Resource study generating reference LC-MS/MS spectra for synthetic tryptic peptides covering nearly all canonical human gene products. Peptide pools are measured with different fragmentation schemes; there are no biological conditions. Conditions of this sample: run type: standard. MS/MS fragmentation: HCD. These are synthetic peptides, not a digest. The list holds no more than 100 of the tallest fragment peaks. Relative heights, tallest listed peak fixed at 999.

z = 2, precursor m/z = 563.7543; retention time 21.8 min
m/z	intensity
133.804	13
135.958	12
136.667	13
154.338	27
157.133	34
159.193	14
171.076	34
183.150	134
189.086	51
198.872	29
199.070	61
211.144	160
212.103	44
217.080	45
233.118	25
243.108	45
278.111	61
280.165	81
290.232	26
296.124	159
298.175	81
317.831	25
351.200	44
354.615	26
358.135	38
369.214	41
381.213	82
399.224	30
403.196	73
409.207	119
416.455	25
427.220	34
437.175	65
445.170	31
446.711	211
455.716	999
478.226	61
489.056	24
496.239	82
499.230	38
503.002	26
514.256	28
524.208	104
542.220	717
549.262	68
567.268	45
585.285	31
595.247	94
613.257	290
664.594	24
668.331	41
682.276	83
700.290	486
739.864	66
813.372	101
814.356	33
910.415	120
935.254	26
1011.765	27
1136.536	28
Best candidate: ESPLSAPSDHS
Posterior probability: 99%
Could also be: -
PTMs: none; Theoretical neutral mass: 1125.4938 Da; Precursor error: +0.2 ppm; Intensity explained: 82%; Bonds covered: 9 of 10; Order not shown by the fragments: H10-S11
Fragment ions: 455.72 -> y9++; 542.22 -> y5; 700.29 -> y7; 613.26 -> y6; 446.71 -> y9-H2O++; 211.14 -> int PL; 296.12 -> b3-H2O; 183.15 -> int PL-CO; 910.42 -> y9; 409.21 -> b4-H2O; 524.21 -> y5-H2O; 813.37 -> y8; 595.25 -> y6-H2O; 682.28 -> y7-H2O; 496.24 -> b5-H2O; 298.18 -> int SPL; 280.17 -> int SPL-H2O; 437.18 -> int PSDH; 199.07 -> b2-H2O; 189.09 -> a2; 567.27 -> b6-H2O; 243.11 -> y2; 217.08 -> b2; 369.21 -> int PLSA; 358.14 -> y3; 499.23 -> y10++; 427.22 -> b4; 585.29 -> b6; 445.17 -> y4; 399.22 -> a4; 514.26 -> b5